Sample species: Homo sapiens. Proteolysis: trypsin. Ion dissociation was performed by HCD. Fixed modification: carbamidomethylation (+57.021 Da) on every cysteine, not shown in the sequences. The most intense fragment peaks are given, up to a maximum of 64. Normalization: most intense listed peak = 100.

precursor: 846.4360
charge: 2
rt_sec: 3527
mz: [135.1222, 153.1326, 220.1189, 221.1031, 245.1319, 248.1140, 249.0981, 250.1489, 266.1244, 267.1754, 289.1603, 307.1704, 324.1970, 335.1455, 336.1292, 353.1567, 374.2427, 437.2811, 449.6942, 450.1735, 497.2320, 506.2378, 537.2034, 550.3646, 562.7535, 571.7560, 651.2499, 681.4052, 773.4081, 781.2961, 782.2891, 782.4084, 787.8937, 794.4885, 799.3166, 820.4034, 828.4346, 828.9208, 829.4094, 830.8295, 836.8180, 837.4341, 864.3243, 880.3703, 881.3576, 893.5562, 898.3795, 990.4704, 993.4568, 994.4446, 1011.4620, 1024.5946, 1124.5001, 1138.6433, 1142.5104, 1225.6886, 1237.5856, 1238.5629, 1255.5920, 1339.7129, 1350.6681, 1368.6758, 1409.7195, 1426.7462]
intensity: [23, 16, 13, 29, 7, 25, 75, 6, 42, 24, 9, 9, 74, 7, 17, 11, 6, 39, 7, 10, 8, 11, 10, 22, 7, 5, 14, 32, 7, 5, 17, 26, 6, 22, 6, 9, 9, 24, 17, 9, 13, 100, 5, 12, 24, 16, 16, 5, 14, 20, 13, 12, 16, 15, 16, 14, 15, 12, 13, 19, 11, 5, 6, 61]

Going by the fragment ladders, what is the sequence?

Precursor record: m/z 846.4360 | charge 2+ | neutral mass 1690.857 Da.

Reading from the C-terminal end, the y series starts at water plus a proton (19.018):
y1 153.1326: +134.1148 = K(+6.02)
y2 267.1754: +114.0428 = N
y3 324.1970: +57.0216 = G
y4 437.2811: +113.0841 = L/I
y5 550.3646: +113.0835 = L/I
y6 681.4052: +131.0406 = M
y7 794.4885: +113.0833 = L/I
y8 893.5562: +99.0677 = V
y9 1024.5946: +131.0384 = M
y10 1138.6433: +114.0487 = N
y12 1339.7129: +201.0696 = a gap that could be N + S
y13 1426.7462: +87.0333 = S
How far from the last y ion to MH+? 265.12 = a gap that could be H + Q

b series (read from the N-terminus; start 1.007, a proton):
b2 266.1244: +265.1171 = a gap that could be H + Q
b3 353.1567: +87.0323 = S
b(n) 799.3166: +446.1599 = an unresolved gap
b(n) 898.3795: +99.0629 = V
b(n) 1011.4620: +113.0825 = L/I
b(n) 1142.5104: +131.0484 = M
b(n) 1255.5920: +113.0816 = L/I
b(n) 1368.6758: +113.0838 = L/I
From the last b ion to the whole peptide (MH+ - H2O): 305.18 = an unresolved gap

Combined: (265.1171 Da)S(201.0696 Da)NMVLMLLGNK[+6.0201]. These steps give only the mass of each gap. Any L could be I.

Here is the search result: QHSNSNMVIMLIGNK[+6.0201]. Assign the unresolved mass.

265.1171: QH, 265.117 by calculation
201.0696: NS, 201.075 by calculation
Peptide mass: 1690.859 Da (calculated).

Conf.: high, 99%
Fragment matches: 837.4341 -> parent-18^2, 249.0981 -> b2-17, 324.1970 -> y3, 1426.7462 -> y13, 266.1244 -> b2, 437.2811 -> y4, 681.4052 -> y6, 782.4084 -> y14^2, 248.1140 -> b2-18, 881.3576 -> b8-17, 267.1754 -> y2, 135.1222 -> y1-18, 794.4885 -> y7, 550.3646 -> y5, 994.4446 -> b9-17, 1339.7129 -> y12, 336.1292 -> b3-17, 782.2891 -> b7-17, 1142.5104 -> b10, 1124.5001 -> b10-18, 893.5562 -> y8, 898.3795 -> b8, 153.1326 -> y1, 1237.5856 -> b11-18, 1138.6433 -> y10, 651.2499 -> b6-17, 993.4568 -> b9-18, 1255.5920 -> b11, 1011.4620 -> b9, 880.3703 -> b8-18, 1238.5629 -> b11-17, 1024.5946 -> y9, 506.2378 -> b9^2, 1350.6681 -> b12-18, 353.1567 -> b3, 450.1735 -> b4-17, 537.2034 -> b5-17, 307.1704 -> y3-17, 497.2320 -> b9-18^2, 773.4081 -> y14-18^2, 335.1455 -> b3-18, 245.1319 -> internal IM, 449.6942 -> b8^2, 562.7535 -> b10-18^2, 799.3166 -> b7, 250.1489 -> y2-17, 1409.7195 -> y13-17, 781.2961 -> b7-18, 571.7560 -> b10^2, 1368.6758 -> b12